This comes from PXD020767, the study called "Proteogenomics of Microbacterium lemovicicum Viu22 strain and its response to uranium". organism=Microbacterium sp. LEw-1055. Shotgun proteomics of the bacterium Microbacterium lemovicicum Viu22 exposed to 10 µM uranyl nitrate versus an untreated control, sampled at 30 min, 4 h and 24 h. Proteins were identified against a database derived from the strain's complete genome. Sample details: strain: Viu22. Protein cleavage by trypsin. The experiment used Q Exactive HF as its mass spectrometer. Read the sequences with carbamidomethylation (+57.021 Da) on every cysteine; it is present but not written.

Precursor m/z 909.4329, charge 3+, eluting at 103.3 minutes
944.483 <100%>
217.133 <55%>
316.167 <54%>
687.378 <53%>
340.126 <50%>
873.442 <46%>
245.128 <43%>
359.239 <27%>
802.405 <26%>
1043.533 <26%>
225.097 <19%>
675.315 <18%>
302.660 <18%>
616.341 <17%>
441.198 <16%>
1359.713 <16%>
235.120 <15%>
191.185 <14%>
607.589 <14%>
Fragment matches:
* 217.133 = internal-PF-CO
* 225.097 = b2
* 235.120 = internal-PH
* 245.128 = internal-PF
* 316.167 = internal-PFA
* 340.126 = b3
* 359.239 = y3
* 441.198 = b8-H2O^2
* 616.341 = y6
* 687.378 = y7
* 802.405 = y8
* 873.442 = y9
* 944.483 = y10
* 1043.533 = y11
Interpretation: SHDPHPLDDPAADPFAVAADAAADIAR (90%)
Monoisotopic mass: 2725.2732 Da; Mass error: +1.3 ppm; Bonds covered: 9 of 26; Neutral mass: 2725.277 Da